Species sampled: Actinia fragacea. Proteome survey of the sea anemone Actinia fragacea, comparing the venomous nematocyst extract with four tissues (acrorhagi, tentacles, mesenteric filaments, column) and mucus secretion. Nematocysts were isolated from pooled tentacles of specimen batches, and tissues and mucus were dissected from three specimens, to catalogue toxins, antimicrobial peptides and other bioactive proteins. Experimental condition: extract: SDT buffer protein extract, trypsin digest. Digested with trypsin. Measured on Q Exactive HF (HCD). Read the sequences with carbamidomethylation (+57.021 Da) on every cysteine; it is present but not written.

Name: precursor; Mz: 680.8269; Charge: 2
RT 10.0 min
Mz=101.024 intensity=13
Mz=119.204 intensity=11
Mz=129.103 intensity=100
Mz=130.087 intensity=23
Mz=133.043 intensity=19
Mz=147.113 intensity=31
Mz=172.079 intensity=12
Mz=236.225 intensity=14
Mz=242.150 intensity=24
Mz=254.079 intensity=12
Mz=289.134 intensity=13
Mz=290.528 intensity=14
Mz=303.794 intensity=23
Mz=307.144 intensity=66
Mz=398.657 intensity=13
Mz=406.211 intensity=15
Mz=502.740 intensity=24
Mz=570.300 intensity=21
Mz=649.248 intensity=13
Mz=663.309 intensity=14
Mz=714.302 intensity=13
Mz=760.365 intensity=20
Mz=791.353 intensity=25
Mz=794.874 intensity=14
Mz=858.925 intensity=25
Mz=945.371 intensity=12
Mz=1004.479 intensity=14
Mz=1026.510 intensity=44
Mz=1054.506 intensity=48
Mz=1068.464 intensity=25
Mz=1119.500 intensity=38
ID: LQDGRPQCVCK
Confidence: 0.99
Modifications: only the fixed ones
Calculated mass: 1359.6387 Da
Precursor mass error: +0.4 ppm
Matched intensity: 67%
Cleavages seen: 6 of 10
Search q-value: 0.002
Neutral mass: 1359.639 Da
Order not fixed by the main ion series: L1-Q2, G4-R5, P6-C8
Interpreted peaks:
m/z 129.103: y1-H2O
m/z 130.087: y1-NH3
m/z 133.043: Imm-C(cam)
m/z 147.113: y1
m/z 242.150: b2
m/z 289.134: y2-H2O
m/z 307.144: y2
m/z 406.211: y3
m/z 502.740: y8^2+
m/z 570.300: b5
m/z 791.353: y6
m/z 1004.479: y8
m/z 1026.510: a9
m/z 1054.506: b9
m/z 1119.500: y9